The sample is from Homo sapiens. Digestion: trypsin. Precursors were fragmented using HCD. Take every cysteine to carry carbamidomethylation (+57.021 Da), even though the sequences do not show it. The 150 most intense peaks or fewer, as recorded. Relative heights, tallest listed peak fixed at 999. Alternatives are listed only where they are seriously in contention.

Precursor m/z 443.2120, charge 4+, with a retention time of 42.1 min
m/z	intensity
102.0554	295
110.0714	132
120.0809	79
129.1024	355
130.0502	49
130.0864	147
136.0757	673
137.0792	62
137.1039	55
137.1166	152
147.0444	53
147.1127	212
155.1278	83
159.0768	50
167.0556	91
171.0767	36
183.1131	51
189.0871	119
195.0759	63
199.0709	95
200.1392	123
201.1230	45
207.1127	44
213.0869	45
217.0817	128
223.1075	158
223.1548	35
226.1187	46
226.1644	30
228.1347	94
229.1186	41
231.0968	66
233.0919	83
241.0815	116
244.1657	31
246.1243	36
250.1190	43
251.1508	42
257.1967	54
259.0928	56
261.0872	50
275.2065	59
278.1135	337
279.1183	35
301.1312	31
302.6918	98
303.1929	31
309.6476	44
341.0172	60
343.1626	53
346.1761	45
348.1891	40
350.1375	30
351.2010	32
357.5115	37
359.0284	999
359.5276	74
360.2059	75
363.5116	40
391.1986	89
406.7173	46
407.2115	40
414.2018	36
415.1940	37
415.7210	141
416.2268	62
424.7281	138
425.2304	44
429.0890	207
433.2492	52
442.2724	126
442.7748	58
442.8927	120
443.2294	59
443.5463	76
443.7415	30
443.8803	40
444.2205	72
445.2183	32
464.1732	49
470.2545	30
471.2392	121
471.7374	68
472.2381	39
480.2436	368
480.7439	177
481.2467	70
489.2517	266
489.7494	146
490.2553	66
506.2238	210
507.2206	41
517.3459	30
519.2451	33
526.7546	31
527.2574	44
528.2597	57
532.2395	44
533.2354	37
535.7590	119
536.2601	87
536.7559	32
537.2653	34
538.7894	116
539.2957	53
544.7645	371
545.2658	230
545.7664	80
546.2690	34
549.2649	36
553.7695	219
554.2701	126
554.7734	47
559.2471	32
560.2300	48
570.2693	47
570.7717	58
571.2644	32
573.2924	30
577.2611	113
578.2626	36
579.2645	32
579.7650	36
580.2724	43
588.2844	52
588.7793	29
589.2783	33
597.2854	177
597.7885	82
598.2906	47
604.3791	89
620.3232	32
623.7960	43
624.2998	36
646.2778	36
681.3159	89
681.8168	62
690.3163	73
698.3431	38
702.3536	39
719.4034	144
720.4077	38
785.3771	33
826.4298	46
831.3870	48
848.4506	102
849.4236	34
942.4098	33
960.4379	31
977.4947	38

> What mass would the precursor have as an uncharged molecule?
1768.819 Da = 4 × (m/z − 1.00728).

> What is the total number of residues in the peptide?
Its length is 15 residues.

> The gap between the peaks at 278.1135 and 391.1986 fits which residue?
Observed 113.0851, residue mass 113.0841, matched to leucine or isoleucine (L/I).

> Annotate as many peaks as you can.
mz,ion
147.11,y1 +K
275.21,y2 +K
517.35,y4 +NK
604.38,y5 +S
302.69,y5^2+
719.40,y6 +D
360.21,y6^2+
848.45,y7 +E
424.73,y7^2+
977.49,y8 +E
489.25,y8^2+
553.77,y9^2+ +E
597.29,y10^2+ +S
690.32,y12^2+ +DA
278.11,b2 +YN
391.20,b3 +L
506.22,b4 +D
577.26,b5 +A
129.10,y1-18
130.09,y1-17
257.20,y2-18
351.20,y6-18^2+
415.72,y7-18^2+
480.24,y8-18^2+
544.76,y9-18^2+
588.28,y10-18^2+
623.80,y11-18^2+
681.32,y12-18^2+
261.09,b2-17
559.25,b5-18
560.23,b5-17
646.28,b6-18
250.12,a2
549.26,a5
159.08,internal-AS
189.09,internal-SE-28
199.07,internal-SE-18
200.14,internal-NL-28
201.12,internal-LD-28
217.08,internal-SE
228.13,internal-NL
229.12,internal-LD
231.10,internal-EE-28
241.08,internal-EE-18
259.09,internal-EE
343.16,internal-NLD
102.06,immonium E
136.08,immonium Y
137.08,immonium Y isotope
279.12,b2 isotope
303.19,y5^2+ isotope
416.23,y7-18^2+ isotope
425.23,y7^2+ isotope
480.74,y8-18^2+ isotope
481.25,y8-18^2+ 2nd isotope
489.75,y8^2+ isotope
490.26,y8^2+ 2nd isotope
545.27,y9-18^2+ isotope
545.77,y9-18^2+ 2nd isotope
546.27,y9-18^2+ 3rd isotope
554.27,y9^2+ isotope
554.77,y9^2+ 2nd isotope
578.26,b5 isotope
597.79,y10^2+ isotope
598.29,y10^2+ 2nd isotope
624.30,y11-18^2+ isotope
681.82,y12-18^2+ isotope
720.41,y6 isotope

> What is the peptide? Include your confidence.
YNLDASEEEDSNKKK - secure

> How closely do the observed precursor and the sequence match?
The error is +4.1 ppm relative to the theoretical m/z of 443.2102.

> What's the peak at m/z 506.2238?
The ion observed at m/z 506.2238 is b4. It represents the first 4 residues (YNLD), charge 1+.

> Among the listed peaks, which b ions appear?
b2, b3, b4 and b5.